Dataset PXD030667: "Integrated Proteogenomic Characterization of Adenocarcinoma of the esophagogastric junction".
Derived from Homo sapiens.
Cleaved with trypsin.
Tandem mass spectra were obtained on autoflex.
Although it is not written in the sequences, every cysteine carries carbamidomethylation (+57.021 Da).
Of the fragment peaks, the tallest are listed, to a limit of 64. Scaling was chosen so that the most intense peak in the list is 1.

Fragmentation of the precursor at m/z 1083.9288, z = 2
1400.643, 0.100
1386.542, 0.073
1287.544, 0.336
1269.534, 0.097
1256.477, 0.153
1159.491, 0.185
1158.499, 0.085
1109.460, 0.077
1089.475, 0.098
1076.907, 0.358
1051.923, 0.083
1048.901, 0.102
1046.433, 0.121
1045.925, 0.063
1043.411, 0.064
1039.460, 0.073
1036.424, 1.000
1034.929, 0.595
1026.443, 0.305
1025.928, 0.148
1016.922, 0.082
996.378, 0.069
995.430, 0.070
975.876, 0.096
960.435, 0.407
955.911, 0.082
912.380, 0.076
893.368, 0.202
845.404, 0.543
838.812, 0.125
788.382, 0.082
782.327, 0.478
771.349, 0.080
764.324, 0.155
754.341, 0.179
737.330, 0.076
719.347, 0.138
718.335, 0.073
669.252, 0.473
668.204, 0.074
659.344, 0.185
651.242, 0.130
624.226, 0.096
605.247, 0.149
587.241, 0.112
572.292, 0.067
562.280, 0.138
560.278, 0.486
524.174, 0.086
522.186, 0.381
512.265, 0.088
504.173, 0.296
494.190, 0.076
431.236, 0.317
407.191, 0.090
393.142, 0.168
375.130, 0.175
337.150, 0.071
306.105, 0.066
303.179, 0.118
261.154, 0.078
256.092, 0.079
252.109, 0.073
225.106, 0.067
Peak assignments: 303.18 (y2+) | 431.24 (y3+) | 560.28 (y4+) | 659.34 (y5+) | 788.38 (y6+) | 845.40 (y7+) | 960.44 (y8+) | 1089.48 (y9+) | 1256.48 (y10+) | 393.14 (b4+) | 522.19 (b5+) | 669.25 (b6+) | 782.33 (b7+) | 771.35 (y6-NH3+) | 1158.50 (y10-H3PO4+) | 1287.54 (y11-H3PO4+) | 1400.64 (y12-H3PO4+) | 955.91 (y16-H3PO4++) | 996.38 (y16-NH3++) | 375.13 (b4-H2O+) | 504.17 (b5-H2O+) | 651.24 (b6-H2O+) | 718.34 (b7-CH4SO+) | 764.32 (b7-H2O+) | 893.37 (b8-H2O+) | 494.19 (a5+) | 754.34 (a7+) | 1034.93 (precursor-H3PO4++) | 1051.92 (precursor-CH4SO++)
Plausible peptides:
* ASM(ox)SEFLES(ph)EDGEVEQQR (99%)
Modifications: oxidation on M3 and phosphorylation on S9
Formula: C84H132N23O40PS
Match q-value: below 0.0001
Protein: Polycomb protein SUZ12 (SUZ12, Q15022)
Taxon: Homo sapiens